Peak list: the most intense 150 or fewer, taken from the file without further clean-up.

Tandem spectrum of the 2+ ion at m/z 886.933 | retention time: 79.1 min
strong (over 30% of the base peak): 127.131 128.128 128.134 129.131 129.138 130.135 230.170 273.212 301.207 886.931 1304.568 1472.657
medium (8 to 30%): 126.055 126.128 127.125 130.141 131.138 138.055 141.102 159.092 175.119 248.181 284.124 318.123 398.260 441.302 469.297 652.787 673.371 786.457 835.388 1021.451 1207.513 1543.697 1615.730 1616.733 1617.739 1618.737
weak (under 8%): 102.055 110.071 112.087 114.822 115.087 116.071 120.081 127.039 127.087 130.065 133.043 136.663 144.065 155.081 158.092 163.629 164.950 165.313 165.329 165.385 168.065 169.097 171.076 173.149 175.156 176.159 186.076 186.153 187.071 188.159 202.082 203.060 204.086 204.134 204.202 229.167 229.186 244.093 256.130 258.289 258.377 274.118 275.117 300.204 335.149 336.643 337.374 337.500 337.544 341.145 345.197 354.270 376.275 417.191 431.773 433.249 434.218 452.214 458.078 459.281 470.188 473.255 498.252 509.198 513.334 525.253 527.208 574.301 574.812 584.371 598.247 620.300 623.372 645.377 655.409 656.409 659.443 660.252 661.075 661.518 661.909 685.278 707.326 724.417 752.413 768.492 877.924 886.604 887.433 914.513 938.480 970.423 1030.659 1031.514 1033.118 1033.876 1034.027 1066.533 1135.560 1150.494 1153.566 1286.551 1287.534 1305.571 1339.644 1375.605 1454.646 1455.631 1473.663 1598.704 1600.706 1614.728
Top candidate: [TMT6plex]-APAPGEGEGASWVC[Carbamidomethyl]R
Estimated confidence: 99%
Mods: a TMT 6/10/11-plex tag on the N-terminus and carbamidomethylation on C14; Elemental formula: C73[13C]4H118N21[15N]O24S; Monoisotopic mass: 1771.8515 Da; Explained intensity: 74%; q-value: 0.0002; Residues whose order the peaks leave open: G7-E8, G9-A10
Fragment assignments:
ion	m/z
cleaved tag	230.170
b1	301.207
a1	273.212
y14	1472.657
precursor²⁺	886.931
reporter	128.134
reporter	129.131
reporter	127.131
y12	1304.568
reporter	129.138
reporter	128.128
reporter	130.135
reporter	126.128
b3	469.297
reporter	127.125
y7	835.388
y9	1021.451
y12²⁺	652.787
y1	175.119
a3	441.302
Imm-W	159.092
reporter	130.141
y2-NH3	318.123
reporter	131.138
b2	398.260
y11	1207.513
int. PGE	284.124
int. PA-CO	141.102
int. PG	155.081
b11	1153.566
b6	752.413
y5	707.326
y14 iso1	1473.663
y13	1375.605
y3-NH3	417.191
int. PA	169.097
int. PGEGE	470.188
b8	938.480
y4	620.300
int. GEG	244.093
y10	1150.494
y3	434.218
b10	1066.533
y12-NH3	1287.534
y2	335.149
y14-H2O	1454.646
b11-H2O	1135.560
int. PG-CO	127.087
y1-NH3	158.092
int. PGEGEG	527.208
Imm-R-NH3	112.087
precursor²⁺ iso1	887.433
y12 iso1	1305.571
precursor-H2O²⁺	877.924
int. PGEG	341.145
int. GE	187.071
Imm-C(cam)	133.043
b5	623.372
Imm-E	102.055
y12-H2O	1286.551
b12	1339.644
int. PAPGE	452.214
a6	724.417
int. SW	274.118

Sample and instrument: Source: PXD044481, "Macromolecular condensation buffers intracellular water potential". The sample derives from Mus musculus. Experimental condition: material: primary lung fibroblasts; tmt channels: control, hypoosmotic, hyperosmotic, low temperature, high temperature (duplicates) mixed in one run. The protease used was trypsin. Spectra were acquired by HCD fragmentation; the instrument was Q Exactive.